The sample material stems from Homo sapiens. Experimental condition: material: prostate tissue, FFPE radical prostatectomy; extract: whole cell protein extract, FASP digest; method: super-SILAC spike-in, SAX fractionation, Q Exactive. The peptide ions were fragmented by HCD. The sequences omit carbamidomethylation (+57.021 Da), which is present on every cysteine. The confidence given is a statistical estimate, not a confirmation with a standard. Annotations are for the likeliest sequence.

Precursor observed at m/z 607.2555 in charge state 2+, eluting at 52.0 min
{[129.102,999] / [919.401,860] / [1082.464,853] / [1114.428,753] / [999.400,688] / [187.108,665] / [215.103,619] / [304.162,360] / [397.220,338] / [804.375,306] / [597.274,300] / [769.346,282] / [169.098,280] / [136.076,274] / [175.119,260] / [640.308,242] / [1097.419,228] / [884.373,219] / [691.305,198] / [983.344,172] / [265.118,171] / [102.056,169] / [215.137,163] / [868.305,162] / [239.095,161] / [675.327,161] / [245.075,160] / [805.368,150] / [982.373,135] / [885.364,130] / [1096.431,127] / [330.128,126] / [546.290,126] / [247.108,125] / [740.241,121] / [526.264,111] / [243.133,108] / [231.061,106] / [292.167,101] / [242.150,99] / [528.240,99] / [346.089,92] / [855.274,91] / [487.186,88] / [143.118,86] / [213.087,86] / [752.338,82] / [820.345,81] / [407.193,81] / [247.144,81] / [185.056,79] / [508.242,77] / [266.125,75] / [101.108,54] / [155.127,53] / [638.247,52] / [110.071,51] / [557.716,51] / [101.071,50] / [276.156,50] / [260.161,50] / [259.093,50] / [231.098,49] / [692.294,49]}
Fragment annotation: y9 (1114.428); y8 (999.400); a2 (187.108); b2 (215.103); y3 (397.220); y6 (769.346); y5 (640.308); y7 (884.373); immonium E (102.056); y8-NH3 (982.373); b3 (330.128); y4 (526.264); y2-NH3 (243.133); y2-H2O (242.150); internal DN[Deamidated]D (346.089); immonium H (110.071); y9++ (557.716); immonium Q (101.071); y2 (260.161)
Assignment: VDN[Deamidated]DENEHQL
Est. probability: 99%
Precursor mass error: +5.7 ppm
Share of listed intensity explained: 37%
Protein match: Nucleophosmin (NPM1, P06748)
Location: 33-42
Organism: Homo sapiens
Observed mass: 1212.496 Da